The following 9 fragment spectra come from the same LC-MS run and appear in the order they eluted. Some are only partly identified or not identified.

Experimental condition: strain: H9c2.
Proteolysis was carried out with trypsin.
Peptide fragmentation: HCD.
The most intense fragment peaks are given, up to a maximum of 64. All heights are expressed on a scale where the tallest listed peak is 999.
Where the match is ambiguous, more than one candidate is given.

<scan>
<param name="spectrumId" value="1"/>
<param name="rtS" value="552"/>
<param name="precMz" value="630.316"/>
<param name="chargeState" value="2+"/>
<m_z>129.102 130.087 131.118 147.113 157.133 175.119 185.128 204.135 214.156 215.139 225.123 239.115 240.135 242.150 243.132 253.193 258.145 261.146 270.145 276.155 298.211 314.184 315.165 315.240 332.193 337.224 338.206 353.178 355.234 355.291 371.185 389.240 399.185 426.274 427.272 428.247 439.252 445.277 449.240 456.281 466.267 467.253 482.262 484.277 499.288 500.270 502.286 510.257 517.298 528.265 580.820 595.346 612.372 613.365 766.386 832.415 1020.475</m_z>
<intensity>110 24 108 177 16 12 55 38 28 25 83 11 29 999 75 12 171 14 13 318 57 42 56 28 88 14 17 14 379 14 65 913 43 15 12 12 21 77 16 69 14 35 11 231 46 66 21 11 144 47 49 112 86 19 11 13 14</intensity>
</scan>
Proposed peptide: no confident match

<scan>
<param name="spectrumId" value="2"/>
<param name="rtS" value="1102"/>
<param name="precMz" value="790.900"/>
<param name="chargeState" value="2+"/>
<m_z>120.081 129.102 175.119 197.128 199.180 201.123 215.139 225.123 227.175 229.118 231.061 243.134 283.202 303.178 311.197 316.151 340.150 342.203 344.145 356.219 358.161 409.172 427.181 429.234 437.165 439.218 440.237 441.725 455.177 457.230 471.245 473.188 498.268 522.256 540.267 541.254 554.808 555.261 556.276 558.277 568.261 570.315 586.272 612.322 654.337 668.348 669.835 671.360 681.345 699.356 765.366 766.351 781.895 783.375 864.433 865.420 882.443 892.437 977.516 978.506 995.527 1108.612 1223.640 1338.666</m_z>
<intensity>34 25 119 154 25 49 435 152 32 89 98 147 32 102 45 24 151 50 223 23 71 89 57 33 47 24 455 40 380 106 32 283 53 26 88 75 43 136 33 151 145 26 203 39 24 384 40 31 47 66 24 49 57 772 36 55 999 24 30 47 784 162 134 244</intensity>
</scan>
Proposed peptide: no confident match

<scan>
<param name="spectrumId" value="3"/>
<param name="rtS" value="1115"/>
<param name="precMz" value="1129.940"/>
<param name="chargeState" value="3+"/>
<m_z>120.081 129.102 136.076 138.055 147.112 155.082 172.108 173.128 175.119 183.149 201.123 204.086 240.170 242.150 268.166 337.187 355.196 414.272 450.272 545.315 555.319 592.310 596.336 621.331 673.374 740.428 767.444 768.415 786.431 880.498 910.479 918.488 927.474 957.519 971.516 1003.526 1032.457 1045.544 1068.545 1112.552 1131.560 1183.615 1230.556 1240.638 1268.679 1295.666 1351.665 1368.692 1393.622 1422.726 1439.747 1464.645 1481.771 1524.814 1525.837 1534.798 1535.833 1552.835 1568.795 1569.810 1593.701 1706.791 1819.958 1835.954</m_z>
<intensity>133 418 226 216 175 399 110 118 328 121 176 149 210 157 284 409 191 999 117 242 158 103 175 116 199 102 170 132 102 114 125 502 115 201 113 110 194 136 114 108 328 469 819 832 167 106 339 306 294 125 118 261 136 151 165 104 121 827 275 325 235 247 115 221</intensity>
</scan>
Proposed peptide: GSLGATGELKGPSIGGGLPGISIQGPEGNLQMPGIK [fairly high, 90%]
Modified residues: none | Explained intensity: 63%
Identified fragments: 414.272 y4 | 1240.638 y12 | 1552.835 b18 | 918.488 y18²⁺ | 1183.615 y11 | 129.102 y1-H2O | 337.187 y6²⁺ | 155.082 int. GP | 1351.665 y13-NH3 | 1569.810 y15 13C | 1368.692 y13 | 268.166 int. GLP | 1568.795 y15 | 545.315 y5 | 1835.954 y18 | 957.519 y9 | 673.374 y6 | 355.196 int. GPSI | 201.123 int. SL | 596.336 int. PGISIQ | 147.112 y1 | 1268.679 b14 | 242.150 int. IQ | 1481.771 y14 | 768.415 b18-NH3²⁺ | 1422.726 b17-NH3 | 1535.833 b18-NH3 | 173.128 int. SL-CO | 1439.747 b17 | 1819.958 b21 | 1068.545 y10-H2O | 971.516 b11 | 1003.526 y20²⁺ | 1534.798 b18-H2O | 592.310 y11²⁺

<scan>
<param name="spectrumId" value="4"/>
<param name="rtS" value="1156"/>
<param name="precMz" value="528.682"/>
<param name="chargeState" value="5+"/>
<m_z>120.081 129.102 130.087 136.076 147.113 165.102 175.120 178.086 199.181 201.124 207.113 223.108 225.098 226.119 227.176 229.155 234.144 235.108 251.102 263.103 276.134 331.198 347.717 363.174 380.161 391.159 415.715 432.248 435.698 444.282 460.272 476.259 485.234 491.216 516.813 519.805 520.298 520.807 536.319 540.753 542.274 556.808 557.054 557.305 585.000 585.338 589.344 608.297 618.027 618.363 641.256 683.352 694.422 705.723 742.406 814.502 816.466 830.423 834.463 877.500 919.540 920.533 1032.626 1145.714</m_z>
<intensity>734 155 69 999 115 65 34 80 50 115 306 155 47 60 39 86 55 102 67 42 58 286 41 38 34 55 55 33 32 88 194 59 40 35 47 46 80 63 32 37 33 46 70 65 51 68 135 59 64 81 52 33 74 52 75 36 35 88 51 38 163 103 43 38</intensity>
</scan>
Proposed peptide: YSFQDFVSHFHVLLPQHIIPSK [high, 99%]
Modified residues: none | Explained intensity: 74%
Identified fragments: 136.076 imm. Y | 120.081 imm. F | 207.113 int. SF-CO | 331.198 y3 | 460.272 y8²⁺ | 919.540 y8 | 223.108 a2 | 129.102 y1-H2O | 589.344 int. PQHII | 147.113 y1 | 235.108 int. SF | 444.282 y4 | 618.363 y16³⁺ 13C | 694.422 y6 | 130.087 y1-NH3 | 585.338 y15³⁺ 13C | 251.102 b2 | 618.027 y16³⁺ | 226.119 int. PQ | 476.259 int. LPQH | 276.134 int. FQ | 234.144 y2 | 391.159 int. FQD | 641.256 b5 | 585.000 y15³⁺ | 199.181 int. LL-CO | 516.813 y9²⁺ | 225.098 int. SH | 1032.626 y9 | 263.103 int. DF | 347.717 y6²⁺ | 227.176 int. LL | 363.174 int. PQH | 1145.714 y10 | 380.161 b3-H2O

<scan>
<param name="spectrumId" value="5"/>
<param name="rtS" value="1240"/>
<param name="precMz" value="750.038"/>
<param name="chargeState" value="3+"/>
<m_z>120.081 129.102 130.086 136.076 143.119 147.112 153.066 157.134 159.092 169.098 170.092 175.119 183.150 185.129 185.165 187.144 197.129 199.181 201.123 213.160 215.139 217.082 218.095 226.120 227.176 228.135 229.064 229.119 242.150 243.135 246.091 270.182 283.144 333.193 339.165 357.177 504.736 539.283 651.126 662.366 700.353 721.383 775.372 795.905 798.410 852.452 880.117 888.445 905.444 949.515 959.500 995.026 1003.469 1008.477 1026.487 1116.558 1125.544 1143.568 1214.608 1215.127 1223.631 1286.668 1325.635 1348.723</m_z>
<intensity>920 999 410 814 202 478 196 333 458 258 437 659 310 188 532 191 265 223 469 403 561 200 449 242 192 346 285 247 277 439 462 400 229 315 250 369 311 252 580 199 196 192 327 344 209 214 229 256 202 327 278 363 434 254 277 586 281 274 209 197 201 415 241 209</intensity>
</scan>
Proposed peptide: no peptide assigned

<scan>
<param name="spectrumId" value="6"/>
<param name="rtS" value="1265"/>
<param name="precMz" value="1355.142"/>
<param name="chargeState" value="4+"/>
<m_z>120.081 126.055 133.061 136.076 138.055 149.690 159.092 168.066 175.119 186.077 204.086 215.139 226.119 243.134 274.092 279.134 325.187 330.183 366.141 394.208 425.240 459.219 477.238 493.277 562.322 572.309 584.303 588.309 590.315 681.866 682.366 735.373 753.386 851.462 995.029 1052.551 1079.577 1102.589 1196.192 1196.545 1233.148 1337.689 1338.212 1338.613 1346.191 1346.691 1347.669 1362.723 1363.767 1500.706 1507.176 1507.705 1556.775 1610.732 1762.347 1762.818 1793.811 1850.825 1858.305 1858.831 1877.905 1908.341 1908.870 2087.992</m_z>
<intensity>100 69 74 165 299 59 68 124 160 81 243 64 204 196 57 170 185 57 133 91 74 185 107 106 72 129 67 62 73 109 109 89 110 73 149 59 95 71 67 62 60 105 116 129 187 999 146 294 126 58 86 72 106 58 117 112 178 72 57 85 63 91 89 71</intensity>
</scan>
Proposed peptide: no reliable match

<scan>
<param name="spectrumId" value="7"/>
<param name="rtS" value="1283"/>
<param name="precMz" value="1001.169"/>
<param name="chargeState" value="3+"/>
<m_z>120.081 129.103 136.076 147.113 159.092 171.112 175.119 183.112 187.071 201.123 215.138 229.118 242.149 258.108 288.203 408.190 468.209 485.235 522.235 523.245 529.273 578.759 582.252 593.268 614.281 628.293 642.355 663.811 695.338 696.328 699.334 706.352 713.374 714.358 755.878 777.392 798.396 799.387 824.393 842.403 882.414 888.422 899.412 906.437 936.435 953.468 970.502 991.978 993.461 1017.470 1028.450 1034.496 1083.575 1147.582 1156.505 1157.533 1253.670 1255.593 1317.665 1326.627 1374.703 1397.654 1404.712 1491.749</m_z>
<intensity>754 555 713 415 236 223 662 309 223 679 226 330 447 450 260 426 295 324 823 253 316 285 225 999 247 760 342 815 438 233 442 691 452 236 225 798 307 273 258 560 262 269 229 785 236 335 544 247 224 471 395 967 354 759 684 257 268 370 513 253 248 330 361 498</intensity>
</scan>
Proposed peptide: EVEQNLEGEQVAALSSGLIQEALANNM[+15.9949]K [high, 99%]
Modified residues: oxidation on M27 | Explained intensity: 65%
Identified fragments: 593.268 y5 | 1034.496 y9 | 522.235 y4 | 777.392 y7 | 906.437 y8 | 1147.582 y10 | 706.352 y6 | 1156.505 b10 | 201.123 a2 | 842.403 b7 | 129.103 y1-H2O | 970.502 y9-CH4SO | 1317.665 y12 | 1491.749 y14 | 1017.470 y9-NH3 | 258.108 int. EQ | 242.149 int. IQ | 695.338 b6-H2O | 408.190 y3 | 147.113 y1 | 1028.450 b9 | 1255.593 b11 | 1404.712 y13 | 1083.575 y10-CH4SO | 642.355 y6-CH4SO | 229.118 b2 | 1397.654 b13 | 485.235 int. EQNL | 529.273 y5-CH4SO | 468.209 b4-H2O | 888.422 y8-H2O | 824.393 b7-H2O | 1326.627 b12 | 696.328 b6-NH3 | 899.412 b8 | 582.252 b5-H2O | 171.112 int. VA | 187.071 int. EG

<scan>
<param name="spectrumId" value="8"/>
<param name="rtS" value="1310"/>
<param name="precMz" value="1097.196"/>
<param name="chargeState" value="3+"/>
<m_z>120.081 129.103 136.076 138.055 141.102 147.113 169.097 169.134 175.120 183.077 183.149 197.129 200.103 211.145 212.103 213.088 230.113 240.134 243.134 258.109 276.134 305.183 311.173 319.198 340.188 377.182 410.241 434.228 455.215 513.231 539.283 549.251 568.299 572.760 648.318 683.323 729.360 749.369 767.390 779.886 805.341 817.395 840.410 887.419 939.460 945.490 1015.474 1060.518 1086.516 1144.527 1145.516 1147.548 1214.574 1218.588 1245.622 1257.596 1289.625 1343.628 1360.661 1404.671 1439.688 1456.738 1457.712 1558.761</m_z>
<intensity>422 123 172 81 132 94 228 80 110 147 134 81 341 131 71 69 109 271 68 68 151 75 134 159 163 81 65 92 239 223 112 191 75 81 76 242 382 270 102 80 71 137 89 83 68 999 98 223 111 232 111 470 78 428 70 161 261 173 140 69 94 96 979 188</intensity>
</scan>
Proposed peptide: AQPLEDLDGFQELFQTPAAASDPVTVDESAK [high, 99%]
Modified residues: none | Explained intensity: 81%
Identified fragments: 945.490 y9 | 1457.712 y15 | 1147.548 y11 | 1218.588 y12 | 120.081 imm. F | 729.360 y15²⁺ | 200.103 b2 | 240.134 int. PAA | 749.369 y7 | 1289.625 y13 | 683.323 int. PLEDLD | 455.215 int. PLED | 169.097 int. PA | 513.231 int. PAAASD | 1060.518 y10 | 549.251 y5 | 1558.761 y16 | 340.188 int. PLE | 276.134 int. FQ | 183.077 b2-NH3 | 1360.661 y14 | 311.173 int. PAAA | 183.149 int. PL-CO | 141.102 int. PA-CO | 211.145 int. PL | 129.103 y1-H2O | 539.283 b5 | 1086.516 b10 | 230.113 int. QT | 767.390 b7 | 147.113 y1 | 434.228 y4 | 377.182 int. FQT | 197.129 int. PV | 169.134 int. PV-CO | 779.886 y16²⁺ | 1214.574 b11 | 648.318 y6 | 568.299 int. PLEDL | 305.183 y3 | 212.103 int. QT-H2O | 213.088 int. DP | 243.134 int. LE | 258.109 int. QE | 410.241 b4

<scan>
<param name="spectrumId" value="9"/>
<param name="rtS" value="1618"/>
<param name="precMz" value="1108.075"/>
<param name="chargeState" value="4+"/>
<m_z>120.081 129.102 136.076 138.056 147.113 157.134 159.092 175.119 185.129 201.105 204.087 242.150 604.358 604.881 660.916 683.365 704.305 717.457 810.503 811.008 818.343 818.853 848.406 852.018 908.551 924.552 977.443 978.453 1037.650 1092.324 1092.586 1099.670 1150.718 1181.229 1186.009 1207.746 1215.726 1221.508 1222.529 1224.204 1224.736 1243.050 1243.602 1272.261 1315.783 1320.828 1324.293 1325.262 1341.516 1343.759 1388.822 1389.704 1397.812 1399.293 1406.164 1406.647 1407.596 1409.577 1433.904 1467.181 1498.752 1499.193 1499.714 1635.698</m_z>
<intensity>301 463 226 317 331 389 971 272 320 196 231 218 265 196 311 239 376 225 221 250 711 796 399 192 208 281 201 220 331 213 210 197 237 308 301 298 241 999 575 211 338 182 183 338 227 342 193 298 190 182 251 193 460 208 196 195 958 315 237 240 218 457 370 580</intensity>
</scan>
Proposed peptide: AIVDGNLKLILGLIWTLILHYSISM[+15.9949]PMWDEEEDEEAKK [fairly high, 90%]
Modified residues: oxidation on M25 | Explained intensity: 60%
Identified fragments: 1221.508 y10 | 159.092 imm. W | 1407.596 y11 | 818.343 y13²⁺ | 1635.698 y13 | 129.102 y1-H2O | 1397.812 b25²⁺ | 848.406 y7 | 157.134 a2 | 704.305 y11²⁺ | 1320.828 b13 | 1272.261 b23-NH3²⁺ | 147.113 y1 | 1037.650 b10 | 185.129 b2 | 660.916 b13²⁺ | 1207.746 b12 | 924.552 b9 | 1388.822 b25-H2O²⁺ | 811.008 b15²⁺ 13C | 1215.726 b22-NH3²⁺ | 683.365 b7 | 1150.718 b11 | 1433.904 b14 | 1315.783 b24-NH3²⁺ | 136.076 imm. Y | 717.457 b14²⁺ | 810.503 b15²⁺ | 978.453 y8 13C | 1224.204 b22²⁺ | 908.551 b17-H2O²⁺ | 977.443 y8 | 1324.293 b24²⁺ | 852.018 b16-H2O²⁺